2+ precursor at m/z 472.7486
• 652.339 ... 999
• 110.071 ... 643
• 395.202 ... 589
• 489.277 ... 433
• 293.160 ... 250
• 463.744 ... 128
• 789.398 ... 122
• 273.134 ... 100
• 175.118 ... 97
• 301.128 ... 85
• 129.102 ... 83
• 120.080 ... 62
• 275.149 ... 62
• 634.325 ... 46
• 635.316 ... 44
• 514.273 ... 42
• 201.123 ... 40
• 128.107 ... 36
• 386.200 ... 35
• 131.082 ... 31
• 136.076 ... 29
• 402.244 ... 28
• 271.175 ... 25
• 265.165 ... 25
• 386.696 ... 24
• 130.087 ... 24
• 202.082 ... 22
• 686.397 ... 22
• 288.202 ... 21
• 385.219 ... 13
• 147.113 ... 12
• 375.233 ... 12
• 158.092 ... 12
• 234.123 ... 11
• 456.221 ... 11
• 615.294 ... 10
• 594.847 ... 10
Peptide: [Acetyl]-LHYSNIR (prob. 99%)
Elemental formula: C42H65N13O12; Mass error: -5.2 ppm; Measured neutral mass: 943.483 Da
Annotated peaks:
175.118 → y1
288.202 → y2
402.244 → y3
489.277 → y4
652.339 → y5
789.398 → y6
395.202 → y6²⁺
293.160 → b2
456.221 → b3
158.092 → y1-NH3
271.175 → y2-NH3
385.219 → y3-NH3
634.325 → y5-H2O
635.316 → y5-NH3
386.200 → y6-H2O²⁺
275.149 → b2-H2O
128.107 → a1
265.165 → a2
463.744 → prec-H2O²⁺
202.082 → int. SN
273.134 → int. HY-CO
301.128 → int. HY
110.071 → immonium H
136.076 → immonium Y

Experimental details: This one is from Homo sapiens. Proteins were digested with trypsin. Acquired with HCD fragmentation.